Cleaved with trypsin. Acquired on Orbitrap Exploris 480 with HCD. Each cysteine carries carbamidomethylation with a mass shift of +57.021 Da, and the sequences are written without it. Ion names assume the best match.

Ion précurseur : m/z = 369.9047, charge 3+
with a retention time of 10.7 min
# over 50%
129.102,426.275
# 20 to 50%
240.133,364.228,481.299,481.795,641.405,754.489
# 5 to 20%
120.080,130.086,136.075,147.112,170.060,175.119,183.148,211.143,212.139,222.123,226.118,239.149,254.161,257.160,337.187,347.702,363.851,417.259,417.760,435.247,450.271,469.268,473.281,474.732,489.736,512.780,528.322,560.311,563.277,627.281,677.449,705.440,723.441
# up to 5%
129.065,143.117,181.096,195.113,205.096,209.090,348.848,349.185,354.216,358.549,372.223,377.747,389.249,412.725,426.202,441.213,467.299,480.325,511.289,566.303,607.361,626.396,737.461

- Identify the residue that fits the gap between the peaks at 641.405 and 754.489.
  Gap: 113.084 | Match: leucine or isoleucine (L/I) | Residue mass: 113.084

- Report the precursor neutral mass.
  It comes to 1106.692 Da, via (m/z − 1.00728) × 3.

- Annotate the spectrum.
  147.112  y1
372.223  y3
528.322  y4
641.405  y5
754.489  y6
377.747  y6^2
426.275  y7^2
257.160  b2
354.216  b3
467.299  b4
481.299  b8^2
129.102  y1-H2O
130.086  y1-NH3
737.461  y6-NH3
417.760  y7-NH3^2
481.795  y8-NH3^2
239.149  b2-H2O
240.133  b2-NH3
120.080  b2-H2O^2
337.187  b3-NH3
450.271  b4-NH3
364.228  precursor-NH3^3
183.148  int PL-CO
211.143  int PL
226.118  int QP
254.161  int RP
480.325  int PLIR
705.440  int PLIRPQ

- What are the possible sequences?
  1. KQPLIRPQK [0.99]

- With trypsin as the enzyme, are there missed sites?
  Yes; the enzyme missed 1, after K1.

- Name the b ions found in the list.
  b2, b3, b4 and b8.

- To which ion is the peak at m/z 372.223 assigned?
  m/z 372.223 is due to y3, that is, the last 3 residues (PQK), charge 1+.

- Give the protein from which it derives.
  Alpha-catenin-like protein hmp-1 (hmp-1, P90947), residues 868 to 876.